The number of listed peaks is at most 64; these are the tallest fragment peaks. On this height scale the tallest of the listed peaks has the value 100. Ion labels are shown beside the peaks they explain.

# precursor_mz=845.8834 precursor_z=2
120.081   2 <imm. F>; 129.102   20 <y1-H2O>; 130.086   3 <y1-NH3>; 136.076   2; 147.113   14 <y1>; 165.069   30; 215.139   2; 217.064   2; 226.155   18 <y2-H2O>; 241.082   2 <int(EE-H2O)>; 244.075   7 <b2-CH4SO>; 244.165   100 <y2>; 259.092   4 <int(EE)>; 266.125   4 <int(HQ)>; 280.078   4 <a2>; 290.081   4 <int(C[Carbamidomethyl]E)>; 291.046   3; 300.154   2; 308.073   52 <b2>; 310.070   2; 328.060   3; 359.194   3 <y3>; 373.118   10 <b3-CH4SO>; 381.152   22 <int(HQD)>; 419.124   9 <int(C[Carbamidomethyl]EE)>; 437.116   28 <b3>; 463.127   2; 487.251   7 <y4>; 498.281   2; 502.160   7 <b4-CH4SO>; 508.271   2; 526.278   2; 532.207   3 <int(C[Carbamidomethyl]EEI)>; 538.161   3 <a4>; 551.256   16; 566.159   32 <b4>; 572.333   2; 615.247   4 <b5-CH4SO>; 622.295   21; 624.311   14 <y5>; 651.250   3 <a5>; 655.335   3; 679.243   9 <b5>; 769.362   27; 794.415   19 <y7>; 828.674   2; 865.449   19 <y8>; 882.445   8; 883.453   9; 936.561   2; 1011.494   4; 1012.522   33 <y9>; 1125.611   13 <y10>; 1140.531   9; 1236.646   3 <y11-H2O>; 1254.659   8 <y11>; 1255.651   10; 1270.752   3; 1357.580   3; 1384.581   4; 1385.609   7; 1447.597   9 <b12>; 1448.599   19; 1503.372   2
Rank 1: M[Oxidation]C[Carbamidomethyl]EEIFAGLHQDPK (99%)
Modifications: oxidation on M1 and carbamidomethylation on C2
Theoretical neutral mass: 1689.7491 Da
Mass error: +1.9 ppm
Share of listed intensity explained: 70%
From protein: GTP cyclohydrolase 1 (folE, A3DHH6)
Position in protein: 37-50
Order not fixed by the main ion series: M1-C2, G8-L9

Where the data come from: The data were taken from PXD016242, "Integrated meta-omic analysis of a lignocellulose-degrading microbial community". Sample details: organism: SEM1b microbial consortium (Ruminiclostridium thermocellum, Coprothermobacter proteolyticus, Methanothermobacter thermautotrophicus and others); material: cells from culture; medium: spruce cellulose medium; time: 13 h. Digested with trypsin. Instrument: Q Exactive; fragmentation: HCD.